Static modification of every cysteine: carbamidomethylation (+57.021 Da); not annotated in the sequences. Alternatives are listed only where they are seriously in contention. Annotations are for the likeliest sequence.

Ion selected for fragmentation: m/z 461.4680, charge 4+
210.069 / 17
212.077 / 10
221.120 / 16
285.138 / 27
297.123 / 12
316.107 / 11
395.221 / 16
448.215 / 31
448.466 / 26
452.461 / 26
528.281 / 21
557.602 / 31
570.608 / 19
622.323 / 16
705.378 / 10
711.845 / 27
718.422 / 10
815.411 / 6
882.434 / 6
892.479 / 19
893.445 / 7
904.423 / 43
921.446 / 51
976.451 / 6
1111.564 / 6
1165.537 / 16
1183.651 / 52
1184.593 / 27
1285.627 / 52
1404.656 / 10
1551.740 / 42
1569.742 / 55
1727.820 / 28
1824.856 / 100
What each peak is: 622.323 [y5]; 892.479 [y7]; 1285.627 [y10]; 711.845 [y11 2+]; 1569.742 [y12]; 557.602 [y13 3+]; 1727.820 [y14]; 1404.656 [y11-H2O]; 1551.740 [y12-H2O]
Assignment: DGTFHTEYNRPNTYK
Probability correct: 99%
Modified residues: none; Elemental formula: C81H115N23O27; Theoretical neutral mass: 1841.8333 Da; Precursor mass error: +5.2 ppm; Share of listed intensity explained: 33%; Cleavages seen: 7 of 14; Neutral mass: 1841.843 Da; Order not shown by the fragments: T6-Y8, N9-R10, P11-K15

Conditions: Organism(s): Xenopus laevis. Sample conditions: material: chromatin immunoprecipitate from sperm nuclei replicated in egg extract; extract: formaldehyde cross-linked chromatin immunoprecipitation, in-gel tryptic digest. Proteins were digested with trypsin. The peptides were measured on TripleTOF 4600.